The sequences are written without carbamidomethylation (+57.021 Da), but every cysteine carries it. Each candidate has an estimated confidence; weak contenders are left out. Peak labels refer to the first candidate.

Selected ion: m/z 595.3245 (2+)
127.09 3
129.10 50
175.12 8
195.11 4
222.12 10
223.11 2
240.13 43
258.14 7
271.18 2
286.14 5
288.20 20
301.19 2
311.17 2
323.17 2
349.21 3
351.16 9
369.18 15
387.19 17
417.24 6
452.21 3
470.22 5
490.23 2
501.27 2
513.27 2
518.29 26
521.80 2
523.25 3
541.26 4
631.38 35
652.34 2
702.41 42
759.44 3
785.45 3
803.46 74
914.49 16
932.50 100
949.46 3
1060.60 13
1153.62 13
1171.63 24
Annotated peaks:
y(1): 175.12
y(2): 288.20
y(3): 417.24
y(4): 518.29
y(5): 631.38
y(6): 702.41
y(7): 803.46
y(8): 932.50
y(9): 1060.60
b(2): 258.14
b(3): 387.19
y(2)-NH3: 271.18
y(4)-NH3: 501.27
y(7)-H2O: 785.45
y(8)-H2O: 914.49
y(9)-H2O++: 521.80
b(2)-H2O: 240.13
b(3)-H2O: 369.18
b(4)-H2O: 470.22
b(5)-H2O: 541.26
Best hit: EKETALTELR (0.99)
Explained intensity: 75%
Cleavages seen: 9 of 9
Measured neutral mass: 1188.634 Da

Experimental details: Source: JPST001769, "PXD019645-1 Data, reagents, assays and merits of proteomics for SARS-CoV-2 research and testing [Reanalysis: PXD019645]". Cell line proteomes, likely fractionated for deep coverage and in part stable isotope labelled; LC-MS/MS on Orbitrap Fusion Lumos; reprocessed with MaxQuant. For digestion, trypsin was used. These spectra were measured on Orbitrap Fusion Lumos.